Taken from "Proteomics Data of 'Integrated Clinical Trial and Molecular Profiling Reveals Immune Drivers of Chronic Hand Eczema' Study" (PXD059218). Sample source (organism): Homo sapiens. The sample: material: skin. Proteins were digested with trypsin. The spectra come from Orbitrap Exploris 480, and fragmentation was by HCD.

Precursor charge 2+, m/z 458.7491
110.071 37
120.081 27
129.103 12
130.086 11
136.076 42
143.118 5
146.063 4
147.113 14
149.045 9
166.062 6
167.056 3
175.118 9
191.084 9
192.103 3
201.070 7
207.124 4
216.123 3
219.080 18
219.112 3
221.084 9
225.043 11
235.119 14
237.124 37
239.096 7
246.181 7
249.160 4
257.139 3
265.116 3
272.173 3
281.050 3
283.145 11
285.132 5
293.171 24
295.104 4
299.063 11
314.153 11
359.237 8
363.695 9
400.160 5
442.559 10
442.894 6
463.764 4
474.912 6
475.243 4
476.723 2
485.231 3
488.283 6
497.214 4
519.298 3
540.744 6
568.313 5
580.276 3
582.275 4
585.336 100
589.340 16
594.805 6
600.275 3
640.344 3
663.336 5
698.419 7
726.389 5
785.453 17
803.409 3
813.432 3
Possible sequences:
1. MSIPEALR	99%
PTMs: none
Monoisotopic mass: 915.4848 Da
Mass error: -1.2 ppm
Intensity explained: 34%
Bonds covered: 6 of 7
From protein: Epiplakin (EPPK1, P58107)
Location: 1585-1592
Organism: Homo sapiens
Precursor neutral mass: 915.484 Da
What each peak is:
110.071 37 unknown
120.081 27 unknown
129.103 12 unknown
130.086 11 unknown
136.076 42 unknown
143.118 5 unknown
146.063 4 unknown
147.113 14 unknown
149.045 9 unknown
166.062 6 unknown
167.056 3 unknown
175.118 9 y1
191.084 9 a2
192.103 3 unknown
201.070 7 b2-H2O
207.124 4 unknown
216.123 3 unknown
219.080 18 b2
219.112 3 unknown
221.084 9 unknown
225.043 11 unknown
235.119 14 unknown
237.124 37 unknown
239.096 7 unknown
246.181 7 unknown
249.160 4 unknown
257.139 3 unknown
265.116 3 unknown
272.173 3 unknown
281.050 3 unknown
283.145 11 unknown
285.132 5 unknown
293.171 24 y5^2+
295.104 4 unknown
299.063 11 unknown
314.153 11 b3-H2O
359.237 8 y3
363.695 9 unknown
400.160 5 unknown
442.559 10 unknown
442.894 6 unknown
463.764 4 unknown
474.912 6 unknown
475.243 4 unknown
476.723 2 unknown
485.231 3 unknown
488.283 6 y4
497.214 4 unknown
519.298 3 unknown
540.744 6 unknown
568.313 5 y5-NH3
580.276 3 unknown
582.275 4 unknown
585.336 100 y5
589.340 16 unknown
594.805 6 unknown
600.275 3 unknown
640.344 3 unknown
663.336 5 unknown
698.419 7 y6
726.389 5 unknown
785.453 17 y7
803.409 3 unknown
813.432 3 unknown